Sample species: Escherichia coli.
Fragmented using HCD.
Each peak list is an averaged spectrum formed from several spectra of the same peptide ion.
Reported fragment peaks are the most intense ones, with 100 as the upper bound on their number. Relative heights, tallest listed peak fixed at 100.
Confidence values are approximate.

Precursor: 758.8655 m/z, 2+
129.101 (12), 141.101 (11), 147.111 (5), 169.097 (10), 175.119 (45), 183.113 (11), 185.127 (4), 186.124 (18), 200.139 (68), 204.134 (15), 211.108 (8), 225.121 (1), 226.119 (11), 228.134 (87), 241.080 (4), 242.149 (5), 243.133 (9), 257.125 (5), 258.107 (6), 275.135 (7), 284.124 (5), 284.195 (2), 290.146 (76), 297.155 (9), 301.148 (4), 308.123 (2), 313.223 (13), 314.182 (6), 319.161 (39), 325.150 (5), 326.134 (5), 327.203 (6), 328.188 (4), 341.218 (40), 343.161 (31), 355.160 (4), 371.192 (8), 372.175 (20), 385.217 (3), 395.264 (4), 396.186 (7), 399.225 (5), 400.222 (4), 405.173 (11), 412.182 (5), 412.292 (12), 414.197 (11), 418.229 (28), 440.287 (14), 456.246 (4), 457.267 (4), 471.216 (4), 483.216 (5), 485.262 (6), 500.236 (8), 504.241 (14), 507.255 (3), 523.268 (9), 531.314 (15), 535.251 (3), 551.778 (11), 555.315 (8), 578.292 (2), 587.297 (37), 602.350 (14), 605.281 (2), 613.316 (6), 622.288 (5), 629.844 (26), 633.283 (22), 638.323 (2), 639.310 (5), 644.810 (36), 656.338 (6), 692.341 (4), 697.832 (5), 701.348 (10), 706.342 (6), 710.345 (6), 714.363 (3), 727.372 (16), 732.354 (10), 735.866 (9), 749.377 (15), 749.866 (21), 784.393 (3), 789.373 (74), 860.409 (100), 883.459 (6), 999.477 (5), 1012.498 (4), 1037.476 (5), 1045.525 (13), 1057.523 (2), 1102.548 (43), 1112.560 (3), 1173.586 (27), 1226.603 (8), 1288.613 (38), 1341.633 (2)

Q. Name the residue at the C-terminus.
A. Arginine [R].

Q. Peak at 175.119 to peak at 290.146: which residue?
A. The spacing of 115.027 matches aspartate (D), whose residue mass is 115.027.

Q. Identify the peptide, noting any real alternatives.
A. NLDAGK(cm)AGVEVDDR, near certain

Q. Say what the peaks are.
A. 175.119 y1+; 200.139 a2+; 211.108 b2-NH3+; 228.134 b2+; 290.146 y2+; 325.150 b3-H2O+; 326.134 b3-NH3+; 328.188 int(VEV); 343.161 b3+; 396.186 b4-H2O+; 405.173 y3+; 414.197 b4+; 471.216 b5+; 504.241 y4+; 633.283 y5+; 639.310 b6-H2O+; 710.345 b7-H2O+; 732.354 y6+; 749.866 prec-H2O++; 789.373 y7+; 860.409 y8+; 1112.560 b11+

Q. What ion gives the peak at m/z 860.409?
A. For m/z 860.409, the assignment is y8+: the last 8 residues (AGVEVDDR), charge 1+.